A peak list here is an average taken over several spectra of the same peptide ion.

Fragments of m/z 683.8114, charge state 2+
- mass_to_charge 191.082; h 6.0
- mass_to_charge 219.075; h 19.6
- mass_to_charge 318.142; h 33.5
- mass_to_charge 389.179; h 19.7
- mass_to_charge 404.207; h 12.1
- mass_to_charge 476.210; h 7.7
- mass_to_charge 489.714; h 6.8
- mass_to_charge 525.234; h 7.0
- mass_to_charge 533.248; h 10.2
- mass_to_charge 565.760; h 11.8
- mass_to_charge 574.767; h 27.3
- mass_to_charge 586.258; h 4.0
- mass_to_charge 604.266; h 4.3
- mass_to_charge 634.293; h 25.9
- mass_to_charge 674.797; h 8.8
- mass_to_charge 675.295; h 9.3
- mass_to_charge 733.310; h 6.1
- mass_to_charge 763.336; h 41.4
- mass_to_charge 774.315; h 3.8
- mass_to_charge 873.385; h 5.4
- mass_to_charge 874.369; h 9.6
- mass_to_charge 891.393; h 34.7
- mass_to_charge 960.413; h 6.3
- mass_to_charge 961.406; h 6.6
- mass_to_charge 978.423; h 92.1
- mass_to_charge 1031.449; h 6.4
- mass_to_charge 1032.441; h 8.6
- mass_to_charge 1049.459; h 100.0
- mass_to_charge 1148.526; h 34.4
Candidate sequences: {"SMVASQETEGAEK": "99%"}
Modified residues: none
Chemical formula: C54H91N15O24S
Monoisotopic mass: 1365.6082 Da
Backbone bonds with an ion: 8 of 12
What each peak is: 404.207 [y4] | 533.248 [y5] | 634.293 [y6] | 763.336 [y7] | 891.393 [y8] | 978.423 [y9] | 489.714 [y9^2+] | 1049.459 [y10] | 525.234 [y10^2+] | 1148.526 [y11] | 574.767 [y11^2+] | 219.075 [b2] | 318.142 [b3] | 389.179 [b4] | 476.210 [b5] | 604.266 [b6] | 733.310 [b7] | 873.385 [y8-H2O] | 874.369 [y8-NH3] | 960.413 [y9-H2O] | 1031.449 [y10-H2O] | 1032.441 [y10-NH3] | 565.760 [y11-H2O^2+] | 586.258 [b6-H2O] | 191.082 [a2] | 674.797 [p-H2O^2+] | 675.295 [p-NH3^2+] | 961.406 [y9-H2O M+1]

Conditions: Species of origin: Zea mays. Fragmentation: CID.